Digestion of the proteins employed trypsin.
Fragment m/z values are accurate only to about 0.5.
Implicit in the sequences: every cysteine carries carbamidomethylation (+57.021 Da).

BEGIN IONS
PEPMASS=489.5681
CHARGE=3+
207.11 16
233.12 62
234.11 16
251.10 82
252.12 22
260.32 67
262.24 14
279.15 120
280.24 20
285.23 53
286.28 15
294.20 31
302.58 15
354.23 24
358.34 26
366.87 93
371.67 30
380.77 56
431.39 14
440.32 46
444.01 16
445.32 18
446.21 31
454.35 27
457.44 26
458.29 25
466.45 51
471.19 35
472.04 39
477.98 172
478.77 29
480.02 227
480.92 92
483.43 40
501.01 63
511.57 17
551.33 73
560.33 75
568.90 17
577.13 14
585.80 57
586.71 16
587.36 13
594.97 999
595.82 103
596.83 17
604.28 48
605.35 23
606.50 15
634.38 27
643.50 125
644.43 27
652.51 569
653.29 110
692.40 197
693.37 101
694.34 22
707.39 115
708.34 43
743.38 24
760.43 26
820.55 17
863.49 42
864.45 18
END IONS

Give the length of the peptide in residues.
Number of residues: 13.

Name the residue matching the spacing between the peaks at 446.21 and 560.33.
Taking the difference yields 114.12, in agreement with asparagine (N), residue mass 114.04.

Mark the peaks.
260.32: y2 +IK, 446.21: y4 +GE, 560.33: y5 +N, 707.39: y6 +F, 354.23: y6^2, 863.49: y8 +GV, 501.01: y9^2 +H, 551.33: y10^2 +T, 594.97: y11^2 +S, 652.51: y12^2 +D, 279.15: b2 +YD, 760.43: b7, 380.77: b7^2, 454.35: b8^2 +F, 643.50: y12-H2O^2, 251.10: a2, 708.34: y6 13C, 864.45: y8 13C

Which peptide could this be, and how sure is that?
YDSTHGVFNGEIK, high

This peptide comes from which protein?
Glyceraldehyde-3-phosphate dehydrogenase (CGI_10010974, K1Q350), residues 47 to 59 (shared; other genes: 3).